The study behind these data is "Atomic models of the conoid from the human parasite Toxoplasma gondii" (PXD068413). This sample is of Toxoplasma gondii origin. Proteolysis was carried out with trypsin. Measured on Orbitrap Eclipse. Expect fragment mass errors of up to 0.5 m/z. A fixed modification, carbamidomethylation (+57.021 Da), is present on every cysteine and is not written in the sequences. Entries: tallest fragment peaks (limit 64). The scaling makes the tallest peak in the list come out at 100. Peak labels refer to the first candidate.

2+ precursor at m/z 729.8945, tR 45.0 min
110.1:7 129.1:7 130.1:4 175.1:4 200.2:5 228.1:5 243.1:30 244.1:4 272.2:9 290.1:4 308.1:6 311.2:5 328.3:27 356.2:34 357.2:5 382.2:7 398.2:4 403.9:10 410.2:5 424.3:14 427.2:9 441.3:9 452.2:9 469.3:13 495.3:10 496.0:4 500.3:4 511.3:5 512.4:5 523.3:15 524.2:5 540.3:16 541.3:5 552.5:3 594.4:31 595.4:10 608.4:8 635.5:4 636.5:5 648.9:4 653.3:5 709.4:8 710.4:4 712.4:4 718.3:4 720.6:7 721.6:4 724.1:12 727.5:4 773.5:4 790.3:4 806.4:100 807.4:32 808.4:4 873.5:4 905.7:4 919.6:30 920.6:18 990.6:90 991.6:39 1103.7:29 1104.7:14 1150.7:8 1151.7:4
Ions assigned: 110.1 -> H immonium | 129.1 -> b2 | 175.1 -> y1 | 243.1 -> b3 | 272.2 -> y2 | 328.3 -> a4 | 356.2 -> b4 | 357.2 -> b4 iso1 | 403.9 -> y7++ | 441.3 -> a5 | 452.2 -> b5-NH3 | 469.3 -> b5 | 523.3 -> y4 or b6-NH3 | 540.3 -> b6 | 541.3 -> b6 iso1 | 552.5 -> y10++ | 594.4 -> y5 | 595.4 -> y5 iso1 | 635.5 -> b7-H2O | 636.5 -> b7-NH3 | 709.4 -> y6 | 710.4 -> y6 iso1 | 806.4 -> y7 | 807.4 -> y7 iso1 | 919.6 -> y8 | 920.6 -> y8 iso1 | 990.6 -> y9 | 991.6 -> y9 iso1 | 1103.7 -> y10 | 1104.7 -> y10 iso1
Candidate sequences:
- GANLIALPDAHNPR (confident)
PTMs: none
Precursor error: +0.4 ppm
Bonds covered: 10 of 13
Source protein: Protein kinase (TGME49_231070, S8F667)
Position in protein: 1064-1077
Organism: Toxoplasma gondii
Residues the ladder does not order: G1-A2, A10-N12